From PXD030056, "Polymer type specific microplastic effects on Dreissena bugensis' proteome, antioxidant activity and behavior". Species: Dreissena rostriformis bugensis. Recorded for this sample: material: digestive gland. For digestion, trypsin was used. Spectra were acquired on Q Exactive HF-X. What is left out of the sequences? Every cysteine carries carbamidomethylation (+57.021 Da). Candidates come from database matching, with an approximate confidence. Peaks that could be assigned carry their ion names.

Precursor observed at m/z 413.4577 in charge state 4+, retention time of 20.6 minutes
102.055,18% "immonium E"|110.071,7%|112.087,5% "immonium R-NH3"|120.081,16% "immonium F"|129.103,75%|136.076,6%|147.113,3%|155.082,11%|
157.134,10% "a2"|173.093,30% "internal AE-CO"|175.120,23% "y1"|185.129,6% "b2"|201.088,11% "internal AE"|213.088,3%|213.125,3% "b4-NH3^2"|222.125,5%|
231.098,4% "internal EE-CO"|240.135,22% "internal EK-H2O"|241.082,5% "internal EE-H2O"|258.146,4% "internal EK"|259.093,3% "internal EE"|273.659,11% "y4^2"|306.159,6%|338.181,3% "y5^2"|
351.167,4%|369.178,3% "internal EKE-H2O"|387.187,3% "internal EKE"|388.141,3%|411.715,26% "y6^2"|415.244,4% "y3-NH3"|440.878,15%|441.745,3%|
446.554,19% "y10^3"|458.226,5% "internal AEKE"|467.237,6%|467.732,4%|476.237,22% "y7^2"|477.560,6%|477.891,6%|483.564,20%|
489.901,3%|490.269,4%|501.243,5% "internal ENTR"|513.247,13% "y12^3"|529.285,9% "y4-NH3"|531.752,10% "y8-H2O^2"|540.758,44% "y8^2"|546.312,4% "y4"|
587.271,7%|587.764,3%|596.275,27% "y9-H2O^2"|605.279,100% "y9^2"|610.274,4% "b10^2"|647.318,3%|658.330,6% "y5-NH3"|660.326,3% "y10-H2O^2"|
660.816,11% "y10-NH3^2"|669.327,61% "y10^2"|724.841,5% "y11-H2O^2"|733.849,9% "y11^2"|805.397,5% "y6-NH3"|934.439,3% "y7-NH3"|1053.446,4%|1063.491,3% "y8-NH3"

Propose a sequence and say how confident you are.
  IAEKEEEFENTRR (99%)